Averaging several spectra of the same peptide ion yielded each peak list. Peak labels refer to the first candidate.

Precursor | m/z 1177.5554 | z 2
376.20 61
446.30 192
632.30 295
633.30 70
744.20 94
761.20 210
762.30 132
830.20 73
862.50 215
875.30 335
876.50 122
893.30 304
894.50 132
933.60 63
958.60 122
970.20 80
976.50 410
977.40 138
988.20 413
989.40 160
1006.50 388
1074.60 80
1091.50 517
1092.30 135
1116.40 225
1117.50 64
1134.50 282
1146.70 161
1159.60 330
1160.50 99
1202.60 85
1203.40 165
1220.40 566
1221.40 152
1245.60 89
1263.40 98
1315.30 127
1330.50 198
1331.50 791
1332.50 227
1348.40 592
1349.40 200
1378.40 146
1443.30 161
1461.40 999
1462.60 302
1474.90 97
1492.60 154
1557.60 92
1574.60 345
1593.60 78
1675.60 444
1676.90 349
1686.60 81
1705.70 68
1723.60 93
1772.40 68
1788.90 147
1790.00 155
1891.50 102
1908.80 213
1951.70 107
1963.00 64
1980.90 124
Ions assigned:
- 446.30: y4
- 632.30: y6
- 633.30: y6 isotope
- 744.20: y7-NH3
- 761.20: y7
- 862.50: y8
- 875.30: b7-H2O
- 893.30: b7
- 976.50: y9 or y17++
- 1006.50: b8
- 1091.50: y10
- 1092.30: y10 isotope
- 1116.40: b9-H2O
- 1134.50: b9
- 1203.40: y11-NH3
- 1220.40: y11
- 1221.40: y11 isotope
- 1245.60: b10-H2O
- 1263.40: b10
- 1330.50: y12-H2O
- 1331.50: y12-NH3
- 1332.50: y12-NH3 isotope
- 1348.40: y12
- 1349.40: y12 isotope
- 1378.40: b11
- 1461.40: y13
- 1462.60: y13 isotope
- 1492.60: b12
- 1557.60: y14-NH3
- 1574.60: y14
- 1593.60: b13
- 1675.60: y15
- 1705.70: b14-NH3
- 1788.90: y16
- 1790.00: y16 isotope
- 1908.80: b16
- 1951.70: y17
- 1963.00: b17-NH3
Candidates, best first:
#1 WDTYLTLLQEDNTEGEALDK [99%]
Formula: C103H156N24O39; Calculated mass: 2353.0962 Da; Bond coverage: 13 of 19; Taxon: Schizosaccharomyces pombe; Order not fixed by the main ion series: W1-T3, G15-E16, A17-K20

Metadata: Source species: Schizosaccharomyces pombe. The method of fragmentation was CID. Expect fragment mass errors of up to 0.5 m/z.